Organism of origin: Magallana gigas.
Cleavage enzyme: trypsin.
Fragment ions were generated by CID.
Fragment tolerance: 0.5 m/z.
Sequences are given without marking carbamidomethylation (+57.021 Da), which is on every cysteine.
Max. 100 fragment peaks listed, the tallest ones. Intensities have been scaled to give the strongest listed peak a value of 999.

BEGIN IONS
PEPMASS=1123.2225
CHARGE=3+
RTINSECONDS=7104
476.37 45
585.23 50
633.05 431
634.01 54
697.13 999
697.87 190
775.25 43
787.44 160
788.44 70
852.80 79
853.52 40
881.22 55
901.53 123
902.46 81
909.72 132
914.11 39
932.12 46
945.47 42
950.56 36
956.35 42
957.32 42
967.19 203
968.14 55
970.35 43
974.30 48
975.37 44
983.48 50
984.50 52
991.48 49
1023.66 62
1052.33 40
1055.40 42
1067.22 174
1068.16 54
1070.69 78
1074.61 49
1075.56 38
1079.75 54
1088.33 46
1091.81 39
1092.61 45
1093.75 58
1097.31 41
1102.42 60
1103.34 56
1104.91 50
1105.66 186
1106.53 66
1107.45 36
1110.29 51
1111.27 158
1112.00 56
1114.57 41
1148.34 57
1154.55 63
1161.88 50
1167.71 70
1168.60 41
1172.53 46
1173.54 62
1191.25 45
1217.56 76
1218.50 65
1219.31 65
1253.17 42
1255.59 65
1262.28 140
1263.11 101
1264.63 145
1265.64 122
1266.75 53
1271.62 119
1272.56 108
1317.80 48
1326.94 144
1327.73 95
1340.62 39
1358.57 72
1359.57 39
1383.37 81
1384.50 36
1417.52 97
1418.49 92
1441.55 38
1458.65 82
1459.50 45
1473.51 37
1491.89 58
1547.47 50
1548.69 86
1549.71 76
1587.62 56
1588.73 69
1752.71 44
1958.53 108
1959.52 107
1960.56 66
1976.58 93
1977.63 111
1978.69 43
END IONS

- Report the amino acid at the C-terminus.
  K, lysine.

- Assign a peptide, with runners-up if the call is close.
  - [Acetyl]-ADSASELESDTSSIDGGPTLKPPSPAAVEQLQK: 99%

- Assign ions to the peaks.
  * 585.23 = b6-H2O
* 633.05 = y12 2+
* 697.13 = y13 2+
* 909.72 = y18 2+
* 967.19 = y19 2+
* 983.48 = y9
* 1023.66 = y20 2+
* 1067.22 = y21 2+
* 1070.69 = y10
* 1148.34 = b11
* 1167.71 = y11
* 1168.60 = y11 isotope
* 1217.56 = b12-H2O
* 1218.50 = b12-H2O isotope
* 1262.28 = y25 2+
* 1264.63 = y12
* 1265.64 = y12 isotope
* 1326.94 = y26 2+
* 1383.37 = y27 2+
* 1417.52 = b14-H2O or b29-H2O 2+
* 1547.47 = b31 2+

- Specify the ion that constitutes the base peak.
  The peak at m/z 697.13 comes from y13 2+, that is, the last 13 residues (KPPSPAAVEQLQK), charge 2+.